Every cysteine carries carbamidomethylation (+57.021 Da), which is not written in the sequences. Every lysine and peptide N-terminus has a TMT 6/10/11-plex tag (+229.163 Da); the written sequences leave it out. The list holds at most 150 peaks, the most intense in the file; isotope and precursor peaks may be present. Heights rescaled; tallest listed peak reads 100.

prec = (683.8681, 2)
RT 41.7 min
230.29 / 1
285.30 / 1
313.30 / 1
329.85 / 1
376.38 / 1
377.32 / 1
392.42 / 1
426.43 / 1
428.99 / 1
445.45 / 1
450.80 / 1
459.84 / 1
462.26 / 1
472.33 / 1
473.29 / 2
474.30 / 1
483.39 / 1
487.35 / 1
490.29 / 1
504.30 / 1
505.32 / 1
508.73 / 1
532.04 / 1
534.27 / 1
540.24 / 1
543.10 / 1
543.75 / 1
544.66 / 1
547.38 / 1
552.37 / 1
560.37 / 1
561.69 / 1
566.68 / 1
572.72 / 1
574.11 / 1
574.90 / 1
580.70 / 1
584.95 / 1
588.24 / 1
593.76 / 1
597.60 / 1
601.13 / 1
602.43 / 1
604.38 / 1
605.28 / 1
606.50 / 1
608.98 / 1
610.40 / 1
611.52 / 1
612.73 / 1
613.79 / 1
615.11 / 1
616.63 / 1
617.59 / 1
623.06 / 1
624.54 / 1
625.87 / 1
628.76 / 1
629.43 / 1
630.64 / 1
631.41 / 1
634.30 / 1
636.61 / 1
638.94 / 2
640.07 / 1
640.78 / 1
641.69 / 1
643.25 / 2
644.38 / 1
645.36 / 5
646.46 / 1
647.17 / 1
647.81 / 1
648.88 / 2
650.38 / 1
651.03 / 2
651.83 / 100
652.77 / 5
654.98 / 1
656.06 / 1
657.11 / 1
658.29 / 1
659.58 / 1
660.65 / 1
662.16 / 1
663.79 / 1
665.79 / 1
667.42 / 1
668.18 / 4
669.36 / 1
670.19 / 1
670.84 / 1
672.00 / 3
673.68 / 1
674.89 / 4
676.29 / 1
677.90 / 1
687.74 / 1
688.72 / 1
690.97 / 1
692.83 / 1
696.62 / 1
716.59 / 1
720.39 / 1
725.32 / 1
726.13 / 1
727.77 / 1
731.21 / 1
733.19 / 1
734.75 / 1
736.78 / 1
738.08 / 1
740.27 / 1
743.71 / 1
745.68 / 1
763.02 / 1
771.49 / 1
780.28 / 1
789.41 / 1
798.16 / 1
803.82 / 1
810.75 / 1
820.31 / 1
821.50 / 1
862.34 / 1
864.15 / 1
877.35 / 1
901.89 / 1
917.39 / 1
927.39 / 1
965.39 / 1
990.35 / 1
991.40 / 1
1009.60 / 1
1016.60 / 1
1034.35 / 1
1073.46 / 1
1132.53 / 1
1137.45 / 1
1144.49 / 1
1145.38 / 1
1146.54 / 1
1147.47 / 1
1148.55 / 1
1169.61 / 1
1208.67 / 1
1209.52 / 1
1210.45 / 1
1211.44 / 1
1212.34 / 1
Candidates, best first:
  M[Oxidation]LGGEEEK 90%
Elemental formula: C52[13C]8H101N11[15N]2O20S
Calculated monoisotopic mass: 1365.7216 Da
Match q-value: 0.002
Source protein: Complexin-2 (Cplx2, P84086)
Precursor neutral mass: 1365.722 Da
Order taken from the database: M1-K8
Peaks accounted for:
  674.89 parent-H2O++

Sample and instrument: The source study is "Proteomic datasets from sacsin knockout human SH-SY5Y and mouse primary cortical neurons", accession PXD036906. The sample originates from Mus musculus. Proteins were proteolysed with trypsin. Ion dissociation was performed by CID. Fragments were measured at unit resolution, so match them within 0.5 m/z.